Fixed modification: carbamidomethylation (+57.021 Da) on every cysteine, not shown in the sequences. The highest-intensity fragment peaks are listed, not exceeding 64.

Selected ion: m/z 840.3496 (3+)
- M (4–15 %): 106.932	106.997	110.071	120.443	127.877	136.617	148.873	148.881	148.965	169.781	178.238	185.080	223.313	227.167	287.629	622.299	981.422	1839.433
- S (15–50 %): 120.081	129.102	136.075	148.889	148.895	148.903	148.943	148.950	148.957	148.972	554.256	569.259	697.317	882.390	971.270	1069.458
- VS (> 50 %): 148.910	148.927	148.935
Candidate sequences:
1. THTVDPESNYCFGEGGAGAYSDGK [60%]
2. anything else [40%]
Neutral mass: 2518.027 Da
Fragment matches: 110.071 imm(H), 120.081 imm(F), 129.102 y_1-H2O, 136.075 imm(Y), 554.256 b_5, 569.259 y_5, 697.317 y_7, 882.390 y_10, 981.422 b_9

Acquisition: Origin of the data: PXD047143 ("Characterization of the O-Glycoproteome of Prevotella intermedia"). Origin (species): Prevotella intermedia ATCC 25611 = DSM 20706. Sample conditions: strain: ATCC 25611. The digesting enzyme was trypsin. The instrument used was Orbitrap Fusion Lumos.